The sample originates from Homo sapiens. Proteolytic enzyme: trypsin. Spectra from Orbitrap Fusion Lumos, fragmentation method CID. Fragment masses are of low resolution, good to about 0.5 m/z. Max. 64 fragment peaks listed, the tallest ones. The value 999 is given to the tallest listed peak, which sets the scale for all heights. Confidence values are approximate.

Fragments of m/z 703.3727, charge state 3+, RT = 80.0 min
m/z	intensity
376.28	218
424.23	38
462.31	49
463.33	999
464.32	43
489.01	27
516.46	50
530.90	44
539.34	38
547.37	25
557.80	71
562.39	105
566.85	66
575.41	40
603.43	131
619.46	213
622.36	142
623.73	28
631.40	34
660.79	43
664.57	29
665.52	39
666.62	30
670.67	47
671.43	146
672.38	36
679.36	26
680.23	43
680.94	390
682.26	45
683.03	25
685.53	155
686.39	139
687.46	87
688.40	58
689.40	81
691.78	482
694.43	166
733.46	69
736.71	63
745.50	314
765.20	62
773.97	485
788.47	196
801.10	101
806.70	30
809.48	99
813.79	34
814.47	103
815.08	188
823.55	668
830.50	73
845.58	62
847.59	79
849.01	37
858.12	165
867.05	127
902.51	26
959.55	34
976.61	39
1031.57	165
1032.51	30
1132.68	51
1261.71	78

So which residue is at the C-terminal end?
Lysine, symbol K.

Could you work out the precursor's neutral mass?
The calculation (m/z − 1.00728) × 3 returns 2107.096 Da.

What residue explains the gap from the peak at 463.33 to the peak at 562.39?
A gap of 99.06 fits valine (V), residue mass 99.07.

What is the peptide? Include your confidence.
[+229.1629]-MTLNVGGETENNGVSK[+229.1629] [confident]

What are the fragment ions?
y2 463.33; b14++ 823.55; b13++ 773.97; b12++ 745.50; y1 376.28; y4 619.46; b5 788.47; b8 1031.57; b15-H2O++ 858.12; b4-H2O 671.43; b10-H2O++ 622.36; b15++ 867.05; y3 562.39; b14-H2O++ 814.47; b4 689.40; y6 847.59; b10 1261.71; y6-NH3 830.50; b9-H2O++ 557.80; y5 733.46; b9++ 566.85; b6 845.58; b9 1132.68; b8++ 516.46; b2 462.31; y11++ 660.79; y2 M+1 464.32; b3 575.41; y7 976.61; y8++ 539.34; y6++ 424.23; y7-NH3 959.55; b10++ 631.40; b8 M+1 1032.51; b7 902.51; b11-H2O++ 679.36; a3 547.37

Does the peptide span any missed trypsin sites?
Missed sites: 0.

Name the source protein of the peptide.
Kinesin-like protein KIF14 (KIF14, Q15058), residues 143 to 158.

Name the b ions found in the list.
b2, b3, b4, b5, b6, b7, b8, b9, b10, b12, b13, b14 and b15.

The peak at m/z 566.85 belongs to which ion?
The peak at m/z 566.85 comes from b9++, that is, the first 9 residues (MTLNVGGET), charge 2+.